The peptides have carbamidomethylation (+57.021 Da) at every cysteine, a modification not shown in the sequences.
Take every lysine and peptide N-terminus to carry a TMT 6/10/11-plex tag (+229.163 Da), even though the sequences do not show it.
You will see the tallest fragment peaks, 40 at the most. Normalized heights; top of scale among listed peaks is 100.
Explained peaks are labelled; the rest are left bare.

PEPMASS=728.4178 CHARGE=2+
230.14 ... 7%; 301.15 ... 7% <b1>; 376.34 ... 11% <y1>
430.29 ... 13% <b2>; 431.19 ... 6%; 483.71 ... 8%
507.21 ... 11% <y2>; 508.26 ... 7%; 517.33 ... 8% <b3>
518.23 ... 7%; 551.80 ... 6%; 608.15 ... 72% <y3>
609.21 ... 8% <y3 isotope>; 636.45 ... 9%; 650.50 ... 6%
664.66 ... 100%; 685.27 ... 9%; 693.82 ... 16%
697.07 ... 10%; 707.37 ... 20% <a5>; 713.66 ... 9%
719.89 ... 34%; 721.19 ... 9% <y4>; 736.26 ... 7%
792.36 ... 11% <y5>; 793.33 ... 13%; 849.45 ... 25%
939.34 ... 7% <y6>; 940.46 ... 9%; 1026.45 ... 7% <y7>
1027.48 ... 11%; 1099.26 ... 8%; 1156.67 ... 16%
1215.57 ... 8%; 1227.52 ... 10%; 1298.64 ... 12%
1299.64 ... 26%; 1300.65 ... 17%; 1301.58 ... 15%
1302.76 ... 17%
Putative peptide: AESFALTMK
P(correct): 99%
Elemental formula: C60[13C]8H112N12[15N]2O18S
Monoisotopic mass: 1454.8209 Da
Error: +0.1 ppm
Matched intensity: 30%
Bonds covered: 8 of 8
Protein match: UDP-glucuronosyltransferase 3A2 (Ugt3a2, Q8JZZ0)
Protein positions: 417-425
Taxon: Mus musculus
Precursor neutral mass: 1454.821 Da
Residues the ladder does not order: none

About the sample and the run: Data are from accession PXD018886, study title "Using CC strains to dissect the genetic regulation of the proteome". The sample was obtained from Mus musculus. Recorded for this sample: material: liver; strain: Collaborative Cross inbred strains (mixed); mixed: 10 Collaborative Cross mice of both sexes plus pooled reference channel. The proteins were cleaved with trypsin. The spectra come from Orbitrap Fusion Lumos, and fragmentation was by CID. Fragment masses are of low resolution, good to about 0.5 m/z.